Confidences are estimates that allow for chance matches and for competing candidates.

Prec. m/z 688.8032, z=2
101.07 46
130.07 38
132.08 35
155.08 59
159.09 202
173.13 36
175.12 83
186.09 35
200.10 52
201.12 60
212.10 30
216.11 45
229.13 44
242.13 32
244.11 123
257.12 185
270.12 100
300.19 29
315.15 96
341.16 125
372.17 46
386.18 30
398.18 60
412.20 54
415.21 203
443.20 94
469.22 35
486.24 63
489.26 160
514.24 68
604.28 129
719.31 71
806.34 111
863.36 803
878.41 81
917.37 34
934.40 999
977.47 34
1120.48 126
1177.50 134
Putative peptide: GAAGWAGSDDWQR, secure
PTMs: none
Elemental formula: C59H81N19O20
Monoisotopic mass: 1375.5905 Da
Share of listed intensity explained: 82%
Bonds covered: 9 of 12
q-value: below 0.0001
Species: Sordaria macrospora
Residues the ladder does not order: G1-A3, W11-Q12
Fragment annotation:
m/z 101.07: a_2
m/z 159.09: W immonium
m/z 175.12: y_1
m/z 200.10: b_3
m/z 216.11: internal-GW-CO
m/z 229.13: a_4
m/z 244.11: internal-GW
m/z 257.12: b_4
m/z 315.15: internal-WQ
m/z 372.17: internal-GWAG
m/z 386.18: internal-AAGW
m/z 415.21: a_5
m/z 443.20: b_5
m/z 486.24: a_6
m/z 489.26: y_3
m/z 514.24: b_6
m/z 604.28: y_4
m/z 719.31: y_5
m/z 806.34: y_6
m/z 863.36: y_7
m/z 917.37: y_8-NH3
m/z 934.40: y_8
m/z 1120.48: y_9
m/z 1177.50: y_10

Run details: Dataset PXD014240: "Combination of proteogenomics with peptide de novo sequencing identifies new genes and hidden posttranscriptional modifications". The sample under study is from Sordaria macrospora. Recorded for this sample: strain: R19027 (wild type); genotype: wild type; genome: PRJNA391581; material: mycelium; time: 7 days; medium: BMM liquid medium; method: trypsin digestion, pH 8. The digest was prepared with trypsin.